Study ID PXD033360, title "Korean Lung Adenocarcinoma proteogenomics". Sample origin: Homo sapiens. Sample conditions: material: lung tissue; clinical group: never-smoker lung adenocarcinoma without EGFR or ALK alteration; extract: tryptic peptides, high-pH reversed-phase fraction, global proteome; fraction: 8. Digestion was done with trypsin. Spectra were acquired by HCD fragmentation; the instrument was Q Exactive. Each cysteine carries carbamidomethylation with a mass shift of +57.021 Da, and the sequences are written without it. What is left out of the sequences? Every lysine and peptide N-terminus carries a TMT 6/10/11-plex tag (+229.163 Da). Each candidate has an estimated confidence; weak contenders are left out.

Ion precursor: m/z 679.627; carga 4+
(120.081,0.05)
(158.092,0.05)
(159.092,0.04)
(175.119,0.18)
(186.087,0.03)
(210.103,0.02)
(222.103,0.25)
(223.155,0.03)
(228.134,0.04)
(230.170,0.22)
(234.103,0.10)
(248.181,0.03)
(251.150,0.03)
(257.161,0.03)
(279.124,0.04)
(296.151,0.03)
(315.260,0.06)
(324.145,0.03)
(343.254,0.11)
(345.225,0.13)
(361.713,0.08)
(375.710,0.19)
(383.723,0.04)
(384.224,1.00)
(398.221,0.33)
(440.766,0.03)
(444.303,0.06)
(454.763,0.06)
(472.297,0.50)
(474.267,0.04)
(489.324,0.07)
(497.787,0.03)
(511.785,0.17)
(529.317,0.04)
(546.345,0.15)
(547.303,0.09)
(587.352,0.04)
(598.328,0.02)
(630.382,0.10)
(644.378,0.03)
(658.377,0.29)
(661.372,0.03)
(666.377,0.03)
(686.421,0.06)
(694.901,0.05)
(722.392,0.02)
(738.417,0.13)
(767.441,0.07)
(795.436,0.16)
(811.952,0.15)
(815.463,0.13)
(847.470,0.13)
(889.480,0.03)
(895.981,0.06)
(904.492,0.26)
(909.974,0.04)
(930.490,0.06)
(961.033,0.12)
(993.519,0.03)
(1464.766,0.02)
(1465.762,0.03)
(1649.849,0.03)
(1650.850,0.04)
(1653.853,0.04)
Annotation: y1+ +R 175.119, y3+ +AV 345.225, y4+ +E 474.267, y5+ +I 587.352, y6+ +V 686.421, y7+ +E 815.463, y8+ +D 930.490, y9++ +K 644.378, y10++ +T 694.901, y11++ +S 738.417, y12++ +F 811.952, y13++ +A 847.470, y14++ +N 904.492, y15++ +L 961.033, b1+ +I 343.254, b2+ +E 472.297, b3+ +W 658.377, b4+ +H 795.436, b4++ 398.221, b5++ +L 454.763, b6++ +N 511.785, b7++ +A 547.303, y1-NH3+ 158.092, y2-NH3+ 257.161, y14-NH3++ 895.981, a1+ 315.260, a2+ 444.303, a3+ 630.382, a4+ 767.441, int(NA) 186.087, int(HL-CO) 223.155, int(LN) 228.134, int(HL) 251.150, int(WH-CO) 296.151, int(WH) 324.145, int(STK) 546.345, int(STKD) 661.372, immonium F 120.081, immonium W 159.092, whole tag 230.170
Possible identities: {"IEWHLNAFSTKDEVIEAVR": "confident, 99%"}
Intensity explained: 66%